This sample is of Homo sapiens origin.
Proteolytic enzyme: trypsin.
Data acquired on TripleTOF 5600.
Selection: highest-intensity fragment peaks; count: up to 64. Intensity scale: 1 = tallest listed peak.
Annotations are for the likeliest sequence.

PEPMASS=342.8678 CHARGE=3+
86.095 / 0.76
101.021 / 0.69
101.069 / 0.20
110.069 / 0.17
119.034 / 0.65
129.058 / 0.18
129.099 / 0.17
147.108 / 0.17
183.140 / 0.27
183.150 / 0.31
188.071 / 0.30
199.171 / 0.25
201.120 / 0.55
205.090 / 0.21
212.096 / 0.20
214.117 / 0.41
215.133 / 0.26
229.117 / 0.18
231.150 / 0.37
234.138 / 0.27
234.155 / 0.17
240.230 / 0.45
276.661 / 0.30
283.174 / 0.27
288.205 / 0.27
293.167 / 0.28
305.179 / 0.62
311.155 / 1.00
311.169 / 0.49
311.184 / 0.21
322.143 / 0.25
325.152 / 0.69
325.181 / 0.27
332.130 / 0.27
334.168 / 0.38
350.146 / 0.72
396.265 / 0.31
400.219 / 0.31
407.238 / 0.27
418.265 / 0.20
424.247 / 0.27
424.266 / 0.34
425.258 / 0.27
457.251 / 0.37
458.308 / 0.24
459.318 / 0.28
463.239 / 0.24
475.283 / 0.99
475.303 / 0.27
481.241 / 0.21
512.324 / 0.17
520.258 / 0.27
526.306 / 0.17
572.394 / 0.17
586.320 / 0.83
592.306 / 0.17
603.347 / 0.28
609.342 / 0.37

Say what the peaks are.
86.095 imm(L/I) | 101.069 imm(Q) | 201.120 y4-NH3++ | 214.117 b2 | 283.174 a3 | 293.167 y6-H2O++ | 305.179 y3 | 311.169 b3 | 407.238 y8++ | 418.265 y4 | 424.247 b4 | 475.283 y5 | 586.320 y6-NH3 | 592.306 b6-NH3 | 603.347 y6 | 609.342 b6

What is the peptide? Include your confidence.
VNPIQGLASK (high)

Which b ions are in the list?
b2, b3, b4 and b6.

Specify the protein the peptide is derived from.
Cytochrome c oxidase subunit 4 isoform 1, mitochondrial (COX4I1, P13073), residues 150 to 159.

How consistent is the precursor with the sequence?
A theoretical m/z of 342.8696 puts the error at -5.2 ppm.